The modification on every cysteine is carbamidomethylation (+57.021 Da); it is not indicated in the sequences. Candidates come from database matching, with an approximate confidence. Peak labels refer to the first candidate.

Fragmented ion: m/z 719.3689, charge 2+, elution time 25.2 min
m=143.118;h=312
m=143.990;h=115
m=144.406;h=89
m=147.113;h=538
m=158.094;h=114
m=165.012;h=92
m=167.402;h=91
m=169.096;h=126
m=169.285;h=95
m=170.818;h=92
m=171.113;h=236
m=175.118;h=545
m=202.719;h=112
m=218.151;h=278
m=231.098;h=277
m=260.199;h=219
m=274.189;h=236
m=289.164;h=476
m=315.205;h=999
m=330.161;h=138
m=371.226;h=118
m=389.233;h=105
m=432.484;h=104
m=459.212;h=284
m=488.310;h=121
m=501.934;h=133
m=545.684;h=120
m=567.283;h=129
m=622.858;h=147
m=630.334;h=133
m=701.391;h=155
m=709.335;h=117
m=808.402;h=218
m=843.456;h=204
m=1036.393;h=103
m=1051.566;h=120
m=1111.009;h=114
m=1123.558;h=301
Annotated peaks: y1 +K at 147.113, y2 +A at 218.151, y3 +P at 315.205, y6 +LSD at 630.334, y8 +NV at 843.456, y10 +AH at 1051.566, b2 +AV at 171.113, b7 at 709.335, b8 +V at 808.402, b11 +LSD at 1123.558, a2 at 143.118
Assignment: AVSEAHNVLSDPAK (0.99)
Cleavages seen: 8 of 13; Protein's organism: Mycobacterium tuberculosis; Neutral mass: 1436.723 Da; Order taken from the database: A1-V2, S3-E4, A5-H6, L9-D11

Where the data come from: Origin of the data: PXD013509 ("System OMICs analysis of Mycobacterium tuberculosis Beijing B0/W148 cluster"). Species sampled: Mycobacterium tuberculosis. Conditions of this sample: material: cells; medium: Middlebrook 7H9 with OADC; extract: whole-cell lysate, in-gel trypsin digest. Digestion enzyme: trypsin. Acquired on Q Exactive.